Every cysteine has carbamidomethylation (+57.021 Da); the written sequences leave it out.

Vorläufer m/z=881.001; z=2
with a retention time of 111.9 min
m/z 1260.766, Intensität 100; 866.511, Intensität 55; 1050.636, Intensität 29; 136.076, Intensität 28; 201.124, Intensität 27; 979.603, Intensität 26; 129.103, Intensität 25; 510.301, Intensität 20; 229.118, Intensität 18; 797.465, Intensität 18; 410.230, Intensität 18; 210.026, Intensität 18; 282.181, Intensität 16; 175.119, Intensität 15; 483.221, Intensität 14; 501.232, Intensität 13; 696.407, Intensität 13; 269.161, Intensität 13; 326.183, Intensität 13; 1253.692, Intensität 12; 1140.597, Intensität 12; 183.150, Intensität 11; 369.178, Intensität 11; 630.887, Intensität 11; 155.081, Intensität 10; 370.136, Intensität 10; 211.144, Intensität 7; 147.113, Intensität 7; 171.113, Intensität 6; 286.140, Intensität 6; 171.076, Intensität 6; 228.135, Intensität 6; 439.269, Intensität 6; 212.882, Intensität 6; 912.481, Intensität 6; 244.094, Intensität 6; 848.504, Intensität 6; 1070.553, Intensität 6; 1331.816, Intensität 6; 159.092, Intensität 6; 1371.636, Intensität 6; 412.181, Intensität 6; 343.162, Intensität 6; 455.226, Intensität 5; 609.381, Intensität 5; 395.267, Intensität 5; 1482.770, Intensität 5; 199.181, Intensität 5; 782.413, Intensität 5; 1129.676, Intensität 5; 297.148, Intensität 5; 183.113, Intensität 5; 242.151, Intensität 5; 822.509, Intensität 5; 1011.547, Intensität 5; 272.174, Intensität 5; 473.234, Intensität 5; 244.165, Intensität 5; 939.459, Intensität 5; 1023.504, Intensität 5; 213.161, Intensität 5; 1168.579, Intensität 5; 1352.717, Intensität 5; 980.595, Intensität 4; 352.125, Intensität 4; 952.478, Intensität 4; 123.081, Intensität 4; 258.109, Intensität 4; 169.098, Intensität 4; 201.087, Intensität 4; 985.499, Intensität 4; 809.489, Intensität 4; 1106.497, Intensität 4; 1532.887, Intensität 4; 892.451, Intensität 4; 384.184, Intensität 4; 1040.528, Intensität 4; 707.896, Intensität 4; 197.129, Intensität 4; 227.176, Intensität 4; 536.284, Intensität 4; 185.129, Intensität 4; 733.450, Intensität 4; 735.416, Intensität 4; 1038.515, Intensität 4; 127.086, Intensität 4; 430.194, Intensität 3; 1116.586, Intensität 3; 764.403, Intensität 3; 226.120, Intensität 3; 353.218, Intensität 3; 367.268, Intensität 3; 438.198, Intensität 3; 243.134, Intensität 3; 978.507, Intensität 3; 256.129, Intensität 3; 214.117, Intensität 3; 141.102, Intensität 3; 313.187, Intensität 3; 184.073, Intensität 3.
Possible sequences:
1) DLGGSAPLAIGLSVALGHL (confidence 0.99)
PTMs: none
Formula: C79H133N21O24
Bonds covered: 15 of 18
Protein: Aquaporin-1 (AQP1, P29972)
Species: Homo sapiens
Observed mass: 1759.987 Da
Residues whose order the peaks leave open: D1-L2, P7-L8, H18-L19
Matched peaks:
1260.766 y13
866.511 y9
1050.636 y11
201.124 a2
979.603 y10
510.301 y5
229.118 b2
282.181 int APL
483.221 b6-18
501.232 b6
696.407 y7
269.161 y2
326.183 y3
183.150 int PL-28
630.887 y13^2
211.144 int PL
171.113 int LG
286.140 b3
228.135 int LGG
439.269 y4
848.504 y9-18
1331.816 y14
412.181 b5-18
343.162 b4
609.381 y6
395.267 int PLAI
782.413 b9
242.151 int AIG
473.234 a6
169.098 int AP
809.489 y8
1532.887 y17
185.129 int LA
430.194 b5
764.403 b9-18
353.218 int APLA
256.129 int SAP
141.102 int AP-28

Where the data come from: Organism of origin: Homo sapiens. Experimental condition: material: lung tissue; clinical group: lung adenocarcinoma tumor; method: nanoLC-MS/MS, Q Exactive Plus, data-dependent, label-free. Fragmentation technique: HCD.